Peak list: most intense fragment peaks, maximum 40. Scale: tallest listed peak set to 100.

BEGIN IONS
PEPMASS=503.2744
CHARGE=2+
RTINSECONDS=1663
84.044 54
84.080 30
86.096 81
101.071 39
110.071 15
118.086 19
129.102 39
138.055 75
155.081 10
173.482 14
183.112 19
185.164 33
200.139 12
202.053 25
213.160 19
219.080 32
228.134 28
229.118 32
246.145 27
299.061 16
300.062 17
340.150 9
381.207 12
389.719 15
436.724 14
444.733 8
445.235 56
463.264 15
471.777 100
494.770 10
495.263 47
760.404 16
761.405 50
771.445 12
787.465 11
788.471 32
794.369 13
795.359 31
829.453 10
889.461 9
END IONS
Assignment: AM[+15.9949]AKTLQQV
Confidence in the match: 90%
Formula: C42H76N12O14S | Calculated mass: 1004.5325 Da | Error: +1.8 ppm | Explained intensity: 35% | Taxon: Homo sapiens | Observed mass: 1004.534 Da | Order not fixed by the main ion series: A1-M2, A3-Q7
Matched peaks: 118.086: y1; 246.145: y2; 787.465: y7; 219.080: b2; 760.404: b7; 444.733: b8^2+; 228.134: y2-18; 229.118: y2-17; 155.081: b2-64; 84.044: imm. Q-17; 84.080: imm. K-17; 86.096: imm. L/I; 101.071: imm. Q

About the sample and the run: Organism of origin: Homo sapiens. Conditions of this sample: run type: fraction series; strain: SK-N-MC expressing HLA-A*02:01; material: cells; health: Ewing sarcoma; treatment: interferon gamma; dose: 100 IU/mL; time: 24 h; extract: HLA class I peptides (bb7.2 immunoprecipitation); fraction: 3. Protease treatment was omitted before the peptides were measured. Fragmentation was carried out by HCD, with Orbitrap Fusion as the instrument.